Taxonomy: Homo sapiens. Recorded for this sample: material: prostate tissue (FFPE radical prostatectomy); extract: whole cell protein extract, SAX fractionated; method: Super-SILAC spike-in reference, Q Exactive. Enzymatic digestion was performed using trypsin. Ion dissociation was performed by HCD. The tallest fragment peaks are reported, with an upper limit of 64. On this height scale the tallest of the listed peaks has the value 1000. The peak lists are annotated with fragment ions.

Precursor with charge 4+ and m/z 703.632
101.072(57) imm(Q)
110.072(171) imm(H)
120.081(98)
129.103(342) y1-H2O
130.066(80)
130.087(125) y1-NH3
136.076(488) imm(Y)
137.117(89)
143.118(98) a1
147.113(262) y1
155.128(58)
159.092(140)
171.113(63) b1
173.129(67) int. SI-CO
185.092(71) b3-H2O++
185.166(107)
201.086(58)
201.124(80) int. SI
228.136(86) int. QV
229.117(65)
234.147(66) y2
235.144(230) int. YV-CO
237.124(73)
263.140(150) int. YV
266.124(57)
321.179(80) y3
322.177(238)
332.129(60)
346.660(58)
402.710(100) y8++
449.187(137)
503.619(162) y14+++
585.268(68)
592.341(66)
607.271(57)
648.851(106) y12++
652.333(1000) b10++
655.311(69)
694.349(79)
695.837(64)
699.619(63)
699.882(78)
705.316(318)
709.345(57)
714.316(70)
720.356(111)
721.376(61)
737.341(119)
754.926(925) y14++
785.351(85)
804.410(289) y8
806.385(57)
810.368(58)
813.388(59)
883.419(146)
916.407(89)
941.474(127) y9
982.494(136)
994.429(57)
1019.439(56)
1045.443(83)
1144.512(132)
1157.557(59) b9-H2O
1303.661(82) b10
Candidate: (ac)-KESYSIYVYKVLKQVHPDTGISSK, probability 0.90
Modifications: acetylation on the N-terminus | Monoisotopic mass: 2810.4854 Da | Share of listed intensity explained: 60% | Bonds covered: 8 of 23 | Order taken from the database: E2-K10, V11-L12, K13-V15, P17-I21